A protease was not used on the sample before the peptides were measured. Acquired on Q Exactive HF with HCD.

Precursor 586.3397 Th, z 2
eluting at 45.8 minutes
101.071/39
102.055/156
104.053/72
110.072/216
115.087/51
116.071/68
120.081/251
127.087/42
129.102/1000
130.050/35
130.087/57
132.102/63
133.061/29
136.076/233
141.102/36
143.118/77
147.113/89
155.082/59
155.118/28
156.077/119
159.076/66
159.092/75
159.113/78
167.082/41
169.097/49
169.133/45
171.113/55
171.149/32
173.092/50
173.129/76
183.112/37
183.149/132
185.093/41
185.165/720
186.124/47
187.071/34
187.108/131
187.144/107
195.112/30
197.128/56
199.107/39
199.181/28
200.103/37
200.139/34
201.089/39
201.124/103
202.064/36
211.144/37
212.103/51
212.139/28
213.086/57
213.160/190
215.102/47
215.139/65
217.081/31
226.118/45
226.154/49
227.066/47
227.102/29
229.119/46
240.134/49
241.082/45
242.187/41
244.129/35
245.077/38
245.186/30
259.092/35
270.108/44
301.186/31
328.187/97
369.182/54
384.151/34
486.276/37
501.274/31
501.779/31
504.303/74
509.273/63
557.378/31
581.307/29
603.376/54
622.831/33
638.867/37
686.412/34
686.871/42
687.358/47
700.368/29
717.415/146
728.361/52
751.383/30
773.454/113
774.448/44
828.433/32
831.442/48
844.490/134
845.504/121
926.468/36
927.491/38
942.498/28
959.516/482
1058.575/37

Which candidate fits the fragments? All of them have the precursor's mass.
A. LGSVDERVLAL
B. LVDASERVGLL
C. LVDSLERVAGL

Answer: B, LVDASERVGLL. Counting the matched b and y ions gives 3 for A, 11 for B and 6 for C.

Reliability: very high, 99%
Interpreted peaks: 102.055 (Imm-E); 132.102 (y1); 185.165 (a2); 213.160 (b2); 245.186 (y2); 328.187 (b3); 557.378 (y5); 686.412 (y6); 773.454 (y7); 844.490 (y8); 927.491 (b9); 942.498 (y9-NH3); 959.516 (y9); 1058.575 (y10)